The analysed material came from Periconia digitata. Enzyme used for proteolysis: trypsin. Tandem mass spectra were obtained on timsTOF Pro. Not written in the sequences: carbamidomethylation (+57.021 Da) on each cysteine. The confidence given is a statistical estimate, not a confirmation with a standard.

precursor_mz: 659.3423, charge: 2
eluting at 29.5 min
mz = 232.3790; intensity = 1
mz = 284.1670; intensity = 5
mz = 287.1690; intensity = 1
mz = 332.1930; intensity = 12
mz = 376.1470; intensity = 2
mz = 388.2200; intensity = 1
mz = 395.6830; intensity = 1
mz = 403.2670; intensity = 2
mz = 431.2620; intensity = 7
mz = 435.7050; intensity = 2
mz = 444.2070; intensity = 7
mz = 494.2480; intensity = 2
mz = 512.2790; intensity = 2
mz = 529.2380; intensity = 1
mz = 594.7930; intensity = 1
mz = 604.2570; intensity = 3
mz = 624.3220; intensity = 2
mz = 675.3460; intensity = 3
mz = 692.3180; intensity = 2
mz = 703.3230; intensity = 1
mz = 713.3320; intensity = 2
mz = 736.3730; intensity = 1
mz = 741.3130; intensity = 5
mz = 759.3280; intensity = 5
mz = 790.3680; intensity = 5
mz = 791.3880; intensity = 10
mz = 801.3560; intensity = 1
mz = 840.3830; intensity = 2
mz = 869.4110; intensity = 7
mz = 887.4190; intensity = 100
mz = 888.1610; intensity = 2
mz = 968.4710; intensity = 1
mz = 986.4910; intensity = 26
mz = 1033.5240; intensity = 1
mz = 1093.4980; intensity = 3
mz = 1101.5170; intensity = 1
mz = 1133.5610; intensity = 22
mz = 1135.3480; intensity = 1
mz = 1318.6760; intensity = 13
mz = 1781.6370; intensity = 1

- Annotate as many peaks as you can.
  {"y2": 284.1670, "b3": 332.1930, "int. PDY": 376.1470, "y6++": 395.6830, "a4": 403.2670, "b4": 431.2620, "y7-NH3++": 435.7050, "y7++": 444.2070, "y4": 512.2790, "int. YIDH": 529.2380, "int. PDYID": 604.2570, "y5": 675.3460, "int. PDYIDH": 741.3130, "y6": 790.3680, "y7-H2O": 869.4110, "y7": 887.4190, "y8-H2O": 968.4710, "y8": 986.4910, "y9": 1133.5610}

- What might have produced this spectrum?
  ALFVPDYIDHK (99%)

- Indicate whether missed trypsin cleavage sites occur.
  Zero missed sites.

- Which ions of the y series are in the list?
  y2, y4, y5, y6, y7, y8 and y9.

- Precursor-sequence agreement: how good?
  From the calculated m/z, 659.3455, an error of -4.9 ppm follows.